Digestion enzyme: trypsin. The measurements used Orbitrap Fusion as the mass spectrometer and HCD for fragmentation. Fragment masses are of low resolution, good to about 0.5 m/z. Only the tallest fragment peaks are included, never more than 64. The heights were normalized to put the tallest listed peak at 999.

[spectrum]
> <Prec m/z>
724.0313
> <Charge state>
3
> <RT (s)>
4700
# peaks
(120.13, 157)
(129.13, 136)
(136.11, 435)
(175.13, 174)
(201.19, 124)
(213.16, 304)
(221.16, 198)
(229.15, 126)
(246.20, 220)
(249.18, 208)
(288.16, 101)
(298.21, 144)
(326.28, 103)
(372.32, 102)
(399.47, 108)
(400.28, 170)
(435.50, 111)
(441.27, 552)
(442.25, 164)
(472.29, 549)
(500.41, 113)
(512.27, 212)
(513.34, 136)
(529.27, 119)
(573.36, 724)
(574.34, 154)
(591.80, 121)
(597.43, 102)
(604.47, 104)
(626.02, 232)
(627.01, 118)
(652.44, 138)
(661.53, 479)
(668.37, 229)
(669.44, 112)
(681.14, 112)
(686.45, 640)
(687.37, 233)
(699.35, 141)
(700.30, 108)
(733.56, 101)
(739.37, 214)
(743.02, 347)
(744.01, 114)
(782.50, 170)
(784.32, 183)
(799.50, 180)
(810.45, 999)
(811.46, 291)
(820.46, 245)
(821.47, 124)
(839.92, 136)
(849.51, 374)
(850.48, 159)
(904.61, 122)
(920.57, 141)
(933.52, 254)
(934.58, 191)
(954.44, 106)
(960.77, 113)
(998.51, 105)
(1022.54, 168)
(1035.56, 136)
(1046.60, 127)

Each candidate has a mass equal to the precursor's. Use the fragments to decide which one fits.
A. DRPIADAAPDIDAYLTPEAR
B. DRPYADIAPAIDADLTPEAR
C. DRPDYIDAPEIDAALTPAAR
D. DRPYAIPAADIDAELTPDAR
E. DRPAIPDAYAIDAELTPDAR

Candidate A, DRPIADAAPDIDAYLTPEAR.

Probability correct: 99%
Assigned peaks: 136.11 = immonium Y | 175.13 = y(1) | 229.15 = y(2)-NH3 | 246.20 = y(2) | 472.29 = y(4) | 573.36 = y(5) | 574.34 = y(5) M+1 | 626.02 = b(12) 2+ | 652.44 = b(13)-H2O 2+ | 661.53 = b(13) 2+ | 668.37 = b(6) | 681.14 = y(12) 2+ | 686.45 = y(6) | 687.37 = y(6) M+1 | 739.37 = b(7) | 743.02 = b(14) 2+ | 782.50 = a(8) | 799.50 = b(15) 2+ | 810.45 = b(8) | 811.46 = b(8) M+1 | 849.51 = y(7) | 850.48 = y(7) M+1 | 920.57 = y(8) | 998.51 = b(19) 2+ | 1022.54 = b(10) | 1035.56 = y(9)